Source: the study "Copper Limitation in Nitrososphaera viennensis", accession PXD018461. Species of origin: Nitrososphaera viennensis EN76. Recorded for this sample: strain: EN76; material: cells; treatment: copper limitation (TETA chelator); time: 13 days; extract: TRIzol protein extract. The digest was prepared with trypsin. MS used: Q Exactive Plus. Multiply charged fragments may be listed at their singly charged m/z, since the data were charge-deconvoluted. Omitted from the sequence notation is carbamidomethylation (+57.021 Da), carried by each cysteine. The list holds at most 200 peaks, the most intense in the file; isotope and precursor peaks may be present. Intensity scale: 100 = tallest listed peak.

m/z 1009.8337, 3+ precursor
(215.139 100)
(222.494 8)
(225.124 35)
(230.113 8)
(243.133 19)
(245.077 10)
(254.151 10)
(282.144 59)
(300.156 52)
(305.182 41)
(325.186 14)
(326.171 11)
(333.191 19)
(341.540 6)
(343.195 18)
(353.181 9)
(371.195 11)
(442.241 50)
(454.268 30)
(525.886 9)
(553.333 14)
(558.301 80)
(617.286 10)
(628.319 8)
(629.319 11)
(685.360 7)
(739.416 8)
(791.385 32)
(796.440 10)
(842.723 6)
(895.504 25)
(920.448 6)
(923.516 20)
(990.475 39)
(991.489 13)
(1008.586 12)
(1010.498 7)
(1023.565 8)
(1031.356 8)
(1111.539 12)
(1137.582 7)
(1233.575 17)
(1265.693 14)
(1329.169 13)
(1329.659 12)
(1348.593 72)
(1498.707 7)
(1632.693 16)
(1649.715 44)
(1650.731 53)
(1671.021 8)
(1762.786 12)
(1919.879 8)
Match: EIGAPLDKVWGVISDVDNEAQYWHGTK
Probability correct: 0.99
Other contenders: -
Mods: none | Precursor mass error: +0.6 ppm | Cleavages seen: 13 of 26 | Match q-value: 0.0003 | Protein match: Putative polyketide cyclase/dehydrase (NVIE_011330, A0A060HFH4) | Order not shown by the fragments: E1-I2, P5-V9, W10-V12, S14-V16, N18-E19, A20-Q21, G25-K27
Fragment matches: 305.182 -> y3; 442.241 -> y4; 628.319 -> y5; 791.385 -> y6; 990.475 -> y8; 1233.575 -> y10; 617.286 -> y10 2+; 1348.593 -> y11; 1649.715 -> y14; 1762.786 -> y15; 1329.169 -> y23 2+; 243.133 -> b2; 300.156 -> b3; 371.195 -> b4; 923.516 -> b9; 1265.693 -> b12; 1632.693 -> y14-NH3; 225.124 -> b2-H2O; 282.144 -> b3-H2O; 353.181 -> b4-H2O; 215.139 -> a2; 326.171 -> int PLD; 454.268 -> int PLDK; 553.333 -> int PLDKV; 739.416 -> int PLDKVW; 1650.731 -> y14 isotope